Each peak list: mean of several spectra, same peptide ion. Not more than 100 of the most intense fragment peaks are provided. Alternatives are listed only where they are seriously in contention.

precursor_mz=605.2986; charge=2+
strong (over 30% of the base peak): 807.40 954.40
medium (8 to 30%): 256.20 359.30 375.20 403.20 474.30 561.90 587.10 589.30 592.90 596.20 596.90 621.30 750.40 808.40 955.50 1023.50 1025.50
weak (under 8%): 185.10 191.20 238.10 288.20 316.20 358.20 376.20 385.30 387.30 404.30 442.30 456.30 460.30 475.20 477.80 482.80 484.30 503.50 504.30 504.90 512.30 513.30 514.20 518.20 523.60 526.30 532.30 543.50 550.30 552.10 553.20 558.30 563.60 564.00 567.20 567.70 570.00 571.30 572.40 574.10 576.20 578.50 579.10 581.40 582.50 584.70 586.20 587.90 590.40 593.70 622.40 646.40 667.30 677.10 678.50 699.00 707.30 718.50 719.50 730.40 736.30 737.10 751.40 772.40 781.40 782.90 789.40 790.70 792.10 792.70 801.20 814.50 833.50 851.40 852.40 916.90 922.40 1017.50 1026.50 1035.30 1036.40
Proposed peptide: SPAFGEFDAIR 0.99
PTMs: none; Calculated mass: 1208.5826 Da; Protein match: Methylenetetrahydrofolate reductase 1 (met9, Q10258); Protein's organism: Schizosaccharomyces pombe
Annotation: {"185.10": "b2", "238.10": "b3-18", "256.20": "b3", "288.20": "y2", "359.30": "y3", "375.20": "a4", "385.30": "b4-18", "403.20": "b4", "404.30": "b4 M+1", "442.30": "b5-18", "460.30": "b5", "474.30": "y4", "475.20": "y4 M+1", "477.80": "y8^2+", "513.30": "y9^2+", "561.90": "y10^2+", "571.30": "b6-18", "572.40": "b6-18 M+1", "589.30": "b6", "590.40": "b6 M+1", "596.20": "p-18^2+", "621.30": "y5", "622.40": "y5 M+1", "736.30": "b7", "750.40": "y6", "751.40": "y6 M+1", "807.40": "y7", "808.40": "y7 M+1", "851.40": "b8", "852.40": "b8 M+1", "922.40": "b9", "954.40": "y8", "955.50": "y8 M+1", "1025.50": "y9", "1026.50": "y9 M+1"}

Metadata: The sample is from Schizosaccharomyces pombe. Fragmentation by CID. Fragments were measured at unit resolution, so match them within 0.5 m/z.